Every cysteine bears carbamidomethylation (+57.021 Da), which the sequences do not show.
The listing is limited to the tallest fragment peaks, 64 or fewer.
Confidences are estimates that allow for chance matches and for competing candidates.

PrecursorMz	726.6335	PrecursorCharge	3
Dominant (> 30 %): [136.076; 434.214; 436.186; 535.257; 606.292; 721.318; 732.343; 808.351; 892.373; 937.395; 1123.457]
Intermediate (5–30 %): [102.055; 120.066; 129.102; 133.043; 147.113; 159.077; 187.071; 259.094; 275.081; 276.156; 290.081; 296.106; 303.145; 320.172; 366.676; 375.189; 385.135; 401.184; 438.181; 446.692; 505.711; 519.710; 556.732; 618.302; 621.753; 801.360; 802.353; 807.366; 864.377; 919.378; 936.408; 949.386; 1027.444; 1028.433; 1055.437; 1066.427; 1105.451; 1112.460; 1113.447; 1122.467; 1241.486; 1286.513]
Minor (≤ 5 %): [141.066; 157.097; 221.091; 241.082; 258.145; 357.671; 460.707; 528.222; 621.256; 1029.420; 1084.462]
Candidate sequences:
* YRNPSNCYGEESN[+0.9840]AVCEK [near certain]
Protein: Alpha-2-macroglobulin (A2M, Q7SIH1); Protein positions: 272-289; Measured neutral mass: 2176.879 Da
Fragment matches:
  147.113 y1
  276.156 y2
  436.186 y3
  535.257 y4
  606.292 y5
  721.318 y6
  808.351 y7
  937.395 y8
  1066.427 y9
  1123.457 y10
  1286.513 y11
  320.172 b2
  434.214 b3
  618.302 b5
  732.343 b6
  366.676 b6^2
  892.373 b7
  446.692 b7^2
  1055.437 b8
  528.222 b8^2
  1112.460 b9
  556.732 b9^2
  621.256 b10^2
  129.102 y1-H2O
  258.145 y2-H2O
  919.378 y8-H2O
  1105.451 y10-H2O
  303.145 b2-NH3
  357.671 b6-H2O^2
  438.181 b7-NH3^2
  519.710 b8-NH3^2
  864.377 a7
  1027.444 a8
  1084.462 a9
  159.077 internal GE-CO
  187.071 internal GE
  221.091 internal YG
  241.082 internal EE-H2O
  259.094 internal EE
  275.081 internal NC
  290.081 internal CE
  102.055 imm E
  133.043 imm C(cam)
  136.076 imm Y

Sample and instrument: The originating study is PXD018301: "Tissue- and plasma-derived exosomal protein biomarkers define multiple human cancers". Species in the dataset: Homo sapiens and Mus musculus. Protease: trypsin. MS/MS fragmentation: HCD.